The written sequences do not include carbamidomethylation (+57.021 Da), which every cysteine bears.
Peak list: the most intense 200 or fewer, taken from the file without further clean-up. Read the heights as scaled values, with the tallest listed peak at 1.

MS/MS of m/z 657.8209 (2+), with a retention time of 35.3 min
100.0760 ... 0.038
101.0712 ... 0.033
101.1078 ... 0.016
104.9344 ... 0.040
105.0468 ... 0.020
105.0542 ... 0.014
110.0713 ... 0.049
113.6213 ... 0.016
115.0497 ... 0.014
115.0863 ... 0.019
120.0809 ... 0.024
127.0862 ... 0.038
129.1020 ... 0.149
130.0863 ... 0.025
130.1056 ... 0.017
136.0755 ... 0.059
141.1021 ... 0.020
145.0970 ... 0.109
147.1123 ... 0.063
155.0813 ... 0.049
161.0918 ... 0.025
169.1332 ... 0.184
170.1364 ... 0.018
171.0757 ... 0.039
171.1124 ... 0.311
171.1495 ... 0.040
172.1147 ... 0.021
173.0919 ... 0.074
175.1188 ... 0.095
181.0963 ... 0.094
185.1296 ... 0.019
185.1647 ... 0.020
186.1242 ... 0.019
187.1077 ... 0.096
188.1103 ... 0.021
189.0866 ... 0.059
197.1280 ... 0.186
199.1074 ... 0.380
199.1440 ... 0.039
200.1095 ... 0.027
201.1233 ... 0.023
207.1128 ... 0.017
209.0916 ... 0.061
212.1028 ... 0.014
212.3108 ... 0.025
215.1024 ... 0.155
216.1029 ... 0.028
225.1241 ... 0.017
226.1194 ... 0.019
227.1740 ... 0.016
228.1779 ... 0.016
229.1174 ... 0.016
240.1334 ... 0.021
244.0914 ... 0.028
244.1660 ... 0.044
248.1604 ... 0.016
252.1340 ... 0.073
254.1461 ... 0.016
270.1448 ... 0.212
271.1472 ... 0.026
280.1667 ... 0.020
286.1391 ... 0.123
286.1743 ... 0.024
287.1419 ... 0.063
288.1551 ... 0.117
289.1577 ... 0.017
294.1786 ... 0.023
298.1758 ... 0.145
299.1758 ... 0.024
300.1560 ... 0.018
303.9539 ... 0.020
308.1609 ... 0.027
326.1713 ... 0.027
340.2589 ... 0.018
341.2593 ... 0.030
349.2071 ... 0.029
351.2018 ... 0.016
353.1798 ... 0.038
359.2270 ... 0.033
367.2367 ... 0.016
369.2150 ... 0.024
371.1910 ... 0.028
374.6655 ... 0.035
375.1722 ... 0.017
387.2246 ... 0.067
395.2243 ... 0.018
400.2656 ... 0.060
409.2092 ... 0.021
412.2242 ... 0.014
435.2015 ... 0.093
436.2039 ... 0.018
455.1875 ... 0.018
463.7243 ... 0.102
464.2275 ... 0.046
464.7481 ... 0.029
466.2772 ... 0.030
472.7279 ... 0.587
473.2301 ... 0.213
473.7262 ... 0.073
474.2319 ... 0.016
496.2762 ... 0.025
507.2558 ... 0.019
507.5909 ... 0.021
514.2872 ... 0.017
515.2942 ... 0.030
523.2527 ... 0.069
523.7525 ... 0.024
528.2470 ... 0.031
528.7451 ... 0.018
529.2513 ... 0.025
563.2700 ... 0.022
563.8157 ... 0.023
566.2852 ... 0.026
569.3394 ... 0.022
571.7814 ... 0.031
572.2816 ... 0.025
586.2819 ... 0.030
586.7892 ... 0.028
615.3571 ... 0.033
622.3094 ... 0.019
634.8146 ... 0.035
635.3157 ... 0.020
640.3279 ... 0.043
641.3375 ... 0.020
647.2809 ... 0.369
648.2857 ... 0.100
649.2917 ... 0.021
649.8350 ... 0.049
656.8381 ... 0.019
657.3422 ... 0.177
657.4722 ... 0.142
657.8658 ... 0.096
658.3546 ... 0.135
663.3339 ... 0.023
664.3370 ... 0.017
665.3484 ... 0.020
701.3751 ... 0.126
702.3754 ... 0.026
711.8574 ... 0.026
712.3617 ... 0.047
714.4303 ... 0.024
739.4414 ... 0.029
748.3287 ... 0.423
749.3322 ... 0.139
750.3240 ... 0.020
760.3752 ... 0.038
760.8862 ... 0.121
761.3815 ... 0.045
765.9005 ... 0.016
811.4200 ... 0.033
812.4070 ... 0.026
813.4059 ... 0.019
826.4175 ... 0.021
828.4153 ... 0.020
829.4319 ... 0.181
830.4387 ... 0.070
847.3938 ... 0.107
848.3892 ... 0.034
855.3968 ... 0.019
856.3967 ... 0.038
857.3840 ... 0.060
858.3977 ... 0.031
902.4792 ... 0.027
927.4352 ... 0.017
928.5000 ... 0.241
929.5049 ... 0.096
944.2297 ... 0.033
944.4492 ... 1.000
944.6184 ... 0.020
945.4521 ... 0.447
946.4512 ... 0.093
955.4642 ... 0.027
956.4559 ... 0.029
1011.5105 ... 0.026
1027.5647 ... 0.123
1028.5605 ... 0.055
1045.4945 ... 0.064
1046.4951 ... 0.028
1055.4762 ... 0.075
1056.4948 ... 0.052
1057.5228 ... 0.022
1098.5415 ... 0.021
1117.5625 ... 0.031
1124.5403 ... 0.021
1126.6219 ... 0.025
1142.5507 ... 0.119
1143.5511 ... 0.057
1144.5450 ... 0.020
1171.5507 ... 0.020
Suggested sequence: ATPTPVTPDMER
Confidence: very high, 99%
PTMs: none
Molecular formula: C55H91N15O20S
Intensity explained: 53%
Backbone bonds with an ion: 8 of 11
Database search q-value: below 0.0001
Peak labels: a2 145.0970 | b2-H2O 155.0813 | int PV-CO 169.1332 | int PV-CO iso1 170.1364 | int TP-CO 171.1124 | int TP-CO iso1 172.1147 | b2 173.0919 | y1 175.1188 | int TP-H2O 181.0963 | int PV 197.1280 | int TP 199.1074 | int TP iso1 200.1095 | int VT 201.1233 | b3-H2O 252.1340 | b3 270.1448 | b3 iso1 271.1472 | int TPV-H2O 280.1667 | int TPV 298.1758 | int TPV iso1 299.1758 | int TPT 300.1560 | b4-H2O 353.1798 | b4 371.1910 | y6++ 374.6655 | y3 435.2015 | y3 iso1 436.2039 | y8-H2O++ 463.7243 | y8-H2O++ iso1 464.2275 | y8++ 472.7279 | y8++ iso1 473.2301 | int PTPVT 496.2762 | y9++ 523.2527 | y9++ iso1 523.7525 | y10-NH3++ 563.2700 | y10++ 571.7814 | y10++ iso1 572.2816 | y5 647.2809 | y5 iso1 648.2857 | y5 iso2 649.2917 | y6 748.3287 | y6 iso1 749.3322 | y7 847.3938 | y8 944.4492 | y8 iso1 945.4521 | y8 iso2 946.4512 | y9 1045.4945 | y9 iso1 1046.4951 | y10-H2O 1124.5403 | y10 1142.5507 | y10 iso1 1143.5511 | y10 iso2 1144.5450
Likely interfering peptide: TSVVVQWDRPK/2 at m/z 657.86, with y1 147.1123 | b2 189.0866 | y2 244.1660 | b3 288.1551 | b4 387.2246 | y3 400.2656 | y4 515.2942 | y5 701.3751 | y6 829.4319 | y7 928.5000 | y8 1027.5647

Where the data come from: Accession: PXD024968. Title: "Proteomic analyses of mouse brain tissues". The biological material was derived from Mus musculus. Digestion protease: trypsin. Spectra were acquired by HCD fragmentation; the instrument was Q Exactive HF.